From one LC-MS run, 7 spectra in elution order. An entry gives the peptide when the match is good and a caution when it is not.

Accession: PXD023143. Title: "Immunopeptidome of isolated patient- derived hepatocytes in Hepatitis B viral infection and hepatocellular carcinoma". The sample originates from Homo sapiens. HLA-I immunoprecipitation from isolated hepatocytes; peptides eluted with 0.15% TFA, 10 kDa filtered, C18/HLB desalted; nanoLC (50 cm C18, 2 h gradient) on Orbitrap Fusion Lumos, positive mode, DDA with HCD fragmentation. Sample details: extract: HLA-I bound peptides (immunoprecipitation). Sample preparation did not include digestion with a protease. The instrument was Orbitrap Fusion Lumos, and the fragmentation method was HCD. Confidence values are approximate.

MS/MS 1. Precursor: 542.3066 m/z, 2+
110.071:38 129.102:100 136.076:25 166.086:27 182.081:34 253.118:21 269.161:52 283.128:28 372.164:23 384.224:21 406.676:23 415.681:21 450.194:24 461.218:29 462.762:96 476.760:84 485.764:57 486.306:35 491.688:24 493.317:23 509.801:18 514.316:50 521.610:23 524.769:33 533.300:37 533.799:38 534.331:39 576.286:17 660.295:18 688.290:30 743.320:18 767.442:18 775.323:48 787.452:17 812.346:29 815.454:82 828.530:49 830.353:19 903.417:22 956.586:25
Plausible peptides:
- KRFPSAQHL | 0.55
Assignments: {"y2": 269.161, "b7": 815.454, "b8 2+": 476.760, "a7": 787.452, "precursor-H2O 2+": 533.300, "precursor-NH3 2+": 533.799, "imm(H)": 110.071}

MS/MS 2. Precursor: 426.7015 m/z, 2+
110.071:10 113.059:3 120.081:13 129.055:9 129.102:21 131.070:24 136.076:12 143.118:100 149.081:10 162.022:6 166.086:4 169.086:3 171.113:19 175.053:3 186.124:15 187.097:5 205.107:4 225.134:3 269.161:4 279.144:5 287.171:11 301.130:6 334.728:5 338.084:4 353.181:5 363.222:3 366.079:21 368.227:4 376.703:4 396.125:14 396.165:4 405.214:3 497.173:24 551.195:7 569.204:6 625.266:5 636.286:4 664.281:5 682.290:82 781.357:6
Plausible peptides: no peptide assigned

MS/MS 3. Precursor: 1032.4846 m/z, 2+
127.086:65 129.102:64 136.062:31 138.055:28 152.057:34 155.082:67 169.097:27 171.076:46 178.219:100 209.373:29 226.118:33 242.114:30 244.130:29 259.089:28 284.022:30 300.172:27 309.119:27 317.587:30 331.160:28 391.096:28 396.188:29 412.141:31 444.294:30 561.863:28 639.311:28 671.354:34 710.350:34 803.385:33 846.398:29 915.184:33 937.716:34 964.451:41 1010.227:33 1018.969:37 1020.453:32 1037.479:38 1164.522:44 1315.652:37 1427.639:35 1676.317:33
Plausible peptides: unidentified

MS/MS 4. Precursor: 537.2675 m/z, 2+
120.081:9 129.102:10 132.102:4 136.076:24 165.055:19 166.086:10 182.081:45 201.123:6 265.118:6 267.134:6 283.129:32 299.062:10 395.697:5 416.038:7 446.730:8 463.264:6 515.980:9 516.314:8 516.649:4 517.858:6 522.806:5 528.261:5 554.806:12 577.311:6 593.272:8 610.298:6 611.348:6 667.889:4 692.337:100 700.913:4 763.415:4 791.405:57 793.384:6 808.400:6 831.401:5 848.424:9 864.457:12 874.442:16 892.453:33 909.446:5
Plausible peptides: no reliable match

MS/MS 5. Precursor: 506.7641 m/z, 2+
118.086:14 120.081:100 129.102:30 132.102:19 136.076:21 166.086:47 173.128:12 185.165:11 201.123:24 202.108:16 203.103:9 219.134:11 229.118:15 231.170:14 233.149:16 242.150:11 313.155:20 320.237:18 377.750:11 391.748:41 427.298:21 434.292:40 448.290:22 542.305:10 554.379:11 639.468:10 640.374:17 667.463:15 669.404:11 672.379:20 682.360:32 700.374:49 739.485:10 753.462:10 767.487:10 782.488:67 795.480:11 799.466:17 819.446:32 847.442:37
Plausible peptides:
- GRTINGTFF | 0.80
Assignments: {"y1": 166.086, "y2": 313.155, "b5": 542.305, "b7": 700.374, "b8": 847.442, "b7-H2O": 682.360, "a7": 672.379, "a8": 819.446, "imm(F)": 120.081}

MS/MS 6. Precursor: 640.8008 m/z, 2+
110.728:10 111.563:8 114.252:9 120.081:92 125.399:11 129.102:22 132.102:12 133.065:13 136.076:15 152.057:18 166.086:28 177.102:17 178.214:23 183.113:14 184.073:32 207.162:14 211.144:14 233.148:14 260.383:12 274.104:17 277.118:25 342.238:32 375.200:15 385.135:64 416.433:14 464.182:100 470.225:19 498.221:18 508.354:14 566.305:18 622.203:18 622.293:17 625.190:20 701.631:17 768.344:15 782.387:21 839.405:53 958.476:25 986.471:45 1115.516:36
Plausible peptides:
- RYFVSEGFEF | 0.95
Modified residues: none; Error: -0.2 ppm; Share of listed intensity explained: 38%; Bond coverage: 5 of 9; Source protein: Aspartate aminotransferase, cytoplasmic (GOT1, P17174)
Assignments: {"y1": 166.086, "b4": 566.305, "b6": 782.387, "b7": 839.405, "b8": 986.471, "b9": 1115.516, "y2-H2O": 277.118, "a8": 958.476, "internal SEG": 274.104, "imm(F)": 120.081, "imm(Y)": 136.076}

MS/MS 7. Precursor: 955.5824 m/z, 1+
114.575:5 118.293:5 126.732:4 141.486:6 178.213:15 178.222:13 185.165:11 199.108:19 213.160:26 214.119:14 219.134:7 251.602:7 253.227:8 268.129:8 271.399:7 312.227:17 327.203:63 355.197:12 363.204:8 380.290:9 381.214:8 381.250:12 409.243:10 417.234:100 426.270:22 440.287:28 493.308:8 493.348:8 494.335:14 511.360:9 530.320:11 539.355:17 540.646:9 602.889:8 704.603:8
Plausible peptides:
- VLVNLPTSI | 0.95
Modified residues: none; Error: +0.1 ppm; Share of listed intensity explained: 66%; Bond coverage: 5 of 8; Source protein: Protein SLC31A2 (SLC31A2, O15432)
Assignments: {"y2": 219.134, "y4": 417.234, "y5": 530.320, "b2": 213.160, "b3": 312.227, "b4": 426.270, "b5": 539.355, "b4-NH3": 409.243, "a2": 185.165, "a5": 511.360, "internal PT": 199.108, "internal VN": 214.119, "internal LVN": 327.203, "internal LVNL": 440.287}